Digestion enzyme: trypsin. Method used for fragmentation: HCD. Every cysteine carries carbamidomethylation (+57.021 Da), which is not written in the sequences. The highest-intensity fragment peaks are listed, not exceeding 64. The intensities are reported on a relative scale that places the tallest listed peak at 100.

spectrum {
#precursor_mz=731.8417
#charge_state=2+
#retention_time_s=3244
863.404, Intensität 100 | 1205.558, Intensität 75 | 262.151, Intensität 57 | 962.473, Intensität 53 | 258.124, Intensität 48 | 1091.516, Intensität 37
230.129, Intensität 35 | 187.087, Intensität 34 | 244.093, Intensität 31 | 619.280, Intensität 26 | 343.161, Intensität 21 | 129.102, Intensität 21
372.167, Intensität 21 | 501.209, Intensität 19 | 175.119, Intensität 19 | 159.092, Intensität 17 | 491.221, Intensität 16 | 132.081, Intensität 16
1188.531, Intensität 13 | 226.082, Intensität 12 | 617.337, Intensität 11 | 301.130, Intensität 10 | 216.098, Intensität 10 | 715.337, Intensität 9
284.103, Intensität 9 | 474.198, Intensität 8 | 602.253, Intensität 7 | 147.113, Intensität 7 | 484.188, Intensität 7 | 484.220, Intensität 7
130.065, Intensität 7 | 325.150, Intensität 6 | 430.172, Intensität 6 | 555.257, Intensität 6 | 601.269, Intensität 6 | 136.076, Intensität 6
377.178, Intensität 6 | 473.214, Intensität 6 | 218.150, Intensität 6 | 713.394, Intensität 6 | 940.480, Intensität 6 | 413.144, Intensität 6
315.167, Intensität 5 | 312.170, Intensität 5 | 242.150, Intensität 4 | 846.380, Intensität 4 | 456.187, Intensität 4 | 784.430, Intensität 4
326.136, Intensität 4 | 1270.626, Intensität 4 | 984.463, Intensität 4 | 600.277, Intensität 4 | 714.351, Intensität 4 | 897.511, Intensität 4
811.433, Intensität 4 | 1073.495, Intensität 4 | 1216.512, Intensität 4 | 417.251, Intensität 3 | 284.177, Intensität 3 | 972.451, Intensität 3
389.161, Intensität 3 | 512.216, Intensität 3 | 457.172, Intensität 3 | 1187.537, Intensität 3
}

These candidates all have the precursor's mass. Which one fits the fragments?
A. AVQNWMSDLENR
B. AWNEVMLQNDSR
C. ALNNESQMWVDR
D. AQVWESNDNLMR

Select B (AWNEVMLQNDSR). How many b and y ions does each candidate match? 1 for A, 13 for B, 1 for C and 1 for D.

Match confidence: 0.99
What each peak is: 175.12 -> y1, 262.15 -> y2, 377.18 -> y3, 491.22 -> y4, 619.28 -> y5, 863.40 -> y7, 962.47 -> y8, 1091.52 -> y9, 1205.56 -> y10, 258.12 -> b2, 372.17 -> b3, 501.21 -> b4, 600.28 -> b5, 473.21 -> y4-H2O, 474.20 -> y4-NH3, 601.27 -> y5-H2O, 602.25 -> y5-NH3, 714.35 -> y6-H2O, 715.34 -> y6-NH3, 846.38 -> y7-NH3, 1073.50 -> y9-H2O, 1188.53 -> y10-NH3, 484.19 -> b4-NH3, 230.13 -> a2, 216.10 -> internal NE-CO, 226.08 -> internal NE-H2O, 242.15 -> internal LQ, 244.09 -> internal NE, 301.13 -> internal WN, 325.15 -> internal NEV-H2O, 343.16 -> internal NEV, 430.17 -> internal WNE, 159.09 -> imm. W